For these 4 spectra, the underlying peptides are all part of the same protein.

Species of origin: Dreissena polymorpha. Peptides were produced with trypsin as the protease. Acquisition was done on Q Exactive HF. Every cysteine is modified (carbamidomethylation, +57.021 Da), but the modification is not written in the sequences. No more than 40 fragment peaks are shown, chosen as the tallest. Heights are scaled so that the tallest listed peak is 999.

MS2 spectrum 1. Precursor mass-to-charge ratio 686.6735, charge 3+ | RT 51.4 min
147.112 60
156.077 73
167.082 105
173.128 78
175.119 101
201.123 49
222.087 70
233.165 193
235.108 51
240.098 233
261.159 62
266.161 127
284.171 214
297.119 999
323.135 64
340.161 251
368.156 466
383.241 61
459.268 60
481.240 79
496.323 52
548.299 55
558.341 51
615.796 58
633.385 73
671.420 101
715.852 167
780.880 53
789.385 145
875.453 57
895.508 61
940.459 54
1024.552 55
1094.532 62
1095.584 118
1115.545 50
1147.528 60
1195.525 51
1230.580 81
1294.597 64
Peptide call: [Gln->pyro-Glu]-QQGALFSLDACNHHLVHK, probability 0.99
Matched peaks:
- y1, 147.11
- int. SL-CO, 173.13
- int. SL, 201.12
- b2-H2O, 222.09
- int. LF-CO, 233.17
- int. FS, 235.11
- b2, 240.10
- int. LF, 261.16
- y2-H2O, 266.16
- y2, 284.17
- b3, 297.12
- a4, 340.16
- b4, 368.16
- y3, 383.24
- b5, 481.24
- y4, 496.32
- y10²⁺, 615.80
- y5, 633.39
- y12²⁺, 715.85
- y13-NH3²⁺, 780.88
- y13²⁺, 789.39
- y9, 1115.55
- y10, 1230.58

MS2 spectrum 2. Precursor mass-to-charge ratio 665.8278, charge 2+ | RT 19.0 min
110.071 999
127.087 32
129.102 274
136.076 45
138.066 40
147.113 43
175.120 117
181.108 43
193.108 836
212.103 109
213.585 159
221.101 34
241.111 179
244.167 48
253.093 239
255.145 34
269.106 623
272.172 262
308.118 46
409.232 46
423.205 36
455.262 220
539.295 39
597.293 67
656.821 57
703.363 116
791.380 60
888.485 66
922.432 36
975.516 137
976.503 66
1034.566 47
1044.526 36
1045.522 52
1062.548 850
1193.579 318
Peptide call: HMSSGKFFHPR, probability 0.99
Matched peaks:
- immonium H, 110.07
- y1, 175.12
- a2, 241.11
- y2-NH3, 255.15
- b2, 269.11
- y2, 272.17
- y3, 409.23
- y10²⁺, 597.29
- parent-H2O²⁺, 656.82
- y5, 703.36
- y7, 888.49
- b8, 922.43
- y8, 975.52
- y9-H2O, 1044.53
- y9-NH3, 1045.52
- y9, 1062.55
- y10, 1193.58

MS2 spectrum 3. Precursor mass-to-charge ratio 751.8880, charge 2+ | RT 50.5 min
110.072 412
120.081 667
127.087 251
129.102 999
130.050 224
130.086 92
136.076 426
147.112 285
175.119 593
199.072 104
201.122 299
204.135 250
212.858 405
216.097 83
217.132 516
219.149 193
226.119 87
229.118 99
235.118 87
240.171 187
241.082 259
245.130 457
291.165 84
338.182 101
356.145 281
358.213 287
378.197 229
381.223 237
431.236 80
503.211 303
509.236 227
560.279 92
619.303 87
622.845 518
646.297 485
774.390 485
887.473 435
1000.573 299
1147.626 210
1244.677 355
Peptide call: [Acetyl]-SEPFLIKHMSSGK, probability 0.99
Matched peaks:
- immonium H, 110.07
- immonium F, 120.08
- y1-H2O, 129.10
- b1, 130.05
- y1-NH3, 130.09
- y1, 147.11
- y2, 204.14
- int. PF-CO, 217.13
- b2-H2O, 241.08
- int. PF, 245.13
- y3, 291.17
- b3, 356.15
- int. PFL, 358.21
- y4, 378.20
- b4, 503.21
- y5, 509.24
- y11²⁺, 622.85
- y6, 646.30
- y7, 774.39
- y8, 887.47
- y10, 1147.63
- y11, 1244.68

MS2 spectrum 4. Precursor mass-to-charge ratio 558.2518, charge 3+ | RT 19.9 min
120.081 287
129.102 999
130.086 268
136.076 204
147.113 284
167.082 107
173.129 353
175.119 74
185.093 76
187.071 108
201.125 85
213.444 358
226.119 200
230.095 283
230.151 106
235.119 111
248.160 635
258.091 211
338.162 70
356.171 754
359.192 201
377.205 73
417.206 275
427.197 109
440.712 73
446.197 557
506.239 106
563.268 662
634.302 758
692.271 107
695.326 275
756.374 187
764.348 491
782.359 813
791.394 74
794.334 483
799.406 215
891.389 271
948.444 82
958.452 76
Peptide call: FAHPQGGSPCAGEETK, probability 0.99
Matched peaks:
- immonium F, 120.08
- y1-H2O, 129.10
- y1-NH3, 130.09
- y1, 147.11
- int. SP-H2O, 167.08
- int. SP, 185.09
- int. GE, 187.07
- int. PQ, 226.12
- int. PC-CO, 230.10
- y2-H2O, 230.15
- int. HP, 235.12
- y2, 248.16
- int. PC, 258.09
- b3-H2O, 338.16
- b3, 356.17
- y3-H2O, 359.19
- y3, 377.21
- y8²⁺, 446.20
- y4, 506.24
- y5, 563.27
- y6, 634.30
- b7, 695.33
- b8-H2O, 764.35
- b8, 782.36
- y7, 794.33
- y8, 891.39

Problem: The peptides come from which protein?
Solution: Uncharacterized protein (DPMN_089093, A0A9D4KVR5).

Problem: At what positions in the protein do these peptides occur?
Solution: SEPFLIKHMSSGK (2-14), HMSSGKFFHPR (9-19), QQGALFSLDACNHHLVHK (86-103), FAHPQGGSPCAGEETK (107-122).

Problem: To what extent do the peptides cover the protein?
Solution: Coverage: 52 of 150 residues, 35%.